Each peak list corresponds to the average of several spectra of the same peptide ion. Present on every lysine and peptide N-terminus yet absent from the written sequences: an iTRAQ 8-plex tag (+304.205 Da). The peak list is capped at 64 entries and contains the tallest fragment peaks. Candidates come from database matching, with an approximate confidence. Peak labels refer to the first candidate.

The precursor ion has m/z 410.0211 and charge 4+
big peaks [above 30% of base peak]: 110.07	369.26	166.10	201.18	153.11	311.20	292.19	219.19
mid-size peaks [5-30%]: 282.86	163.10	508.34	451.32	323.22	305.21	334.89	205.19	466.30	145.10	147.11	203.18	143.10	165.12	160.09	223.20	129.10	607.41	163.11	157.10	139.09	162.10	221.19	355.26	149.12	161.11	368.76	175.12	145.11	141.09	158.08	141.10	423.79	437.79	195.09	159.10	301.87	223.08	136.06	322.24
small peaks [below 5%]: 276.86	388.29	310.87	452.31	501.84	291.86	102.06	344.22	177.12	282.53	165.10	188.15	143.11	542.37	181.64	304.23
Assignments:
H immonium	110.07
b1(2+)	369.26
b3(3+)	311.20
b2(3+)	292.19
y2	508.34
y1	451.32
tag ion	305.21
b3(2+)	466.30
y3	607.41
b2(2+)	437.79
b4(3+)	344.22
ID: KHGVVGK (confident, 99%)
Molecular formula: C53[13C]21H129N20[15N]3O17
Explained intensity: 37%
Protein's organism: Escherichia coli
Order not shown by the fragments: none

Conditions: Material from Escherichia coli was analysed. MS2 fragmentation method: HCD.